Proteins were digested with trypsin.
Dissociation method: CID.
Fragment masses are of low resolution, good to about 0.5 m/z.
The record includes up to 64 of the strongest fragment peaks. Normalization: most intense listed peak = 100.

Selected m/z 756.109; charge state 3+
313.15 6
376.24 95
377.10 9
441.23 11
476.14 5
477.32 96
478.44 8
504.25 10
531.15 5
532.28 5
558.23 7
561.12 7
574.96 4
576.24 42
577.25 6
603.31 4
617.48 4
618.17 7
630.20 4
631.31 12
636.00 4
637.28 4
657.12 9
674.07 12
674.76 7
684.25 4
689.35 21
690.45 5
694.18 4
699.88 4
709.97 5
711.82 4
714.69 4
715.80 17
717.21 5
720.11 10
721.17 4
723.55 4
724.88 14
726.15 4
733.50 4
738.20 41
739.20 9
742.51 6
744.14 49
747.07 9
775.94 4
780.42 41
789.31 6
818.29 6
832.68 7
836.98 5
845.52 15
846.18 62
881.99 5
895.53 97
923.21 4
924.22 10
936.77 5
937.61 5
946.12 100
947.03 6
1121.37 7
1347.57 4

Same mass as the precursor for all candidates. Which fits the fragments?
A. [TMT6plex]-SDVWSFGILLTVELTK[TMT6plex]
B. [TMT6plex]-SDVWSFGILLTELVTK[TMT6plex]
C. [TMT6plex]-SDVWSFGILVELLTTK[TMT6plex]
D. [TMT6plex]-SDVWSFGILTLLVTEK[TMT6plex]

B - [TMT6plex]-SDVWSFGILLTELVTK[TMT6plex]. Per candidate, the matched b and y ions number 9 for A, 11 for B, 7 for C and 7 for D.

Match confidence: almost certain, 99%
Peak identities: 946.12 is b15^2+; 895.53 is b14^2+; 477.32 is y2; 376.24 is y1; 846.18 is b13^2+; 576.24 is y3; 780.42 is b12-H2O^2+; 689.35 is y4; 715.80 is b11-H2O^2+; 724.88 is b11^2+; 674.07 is b10^2+; 377.10 is y1 13C; 478.44 is y2 13C; 558.23 is y3-H2O; 577.25 is y3 13C; 531.15 is b3; 717.21 is b4; 690.45 is y4 13C; 1347.57 is b10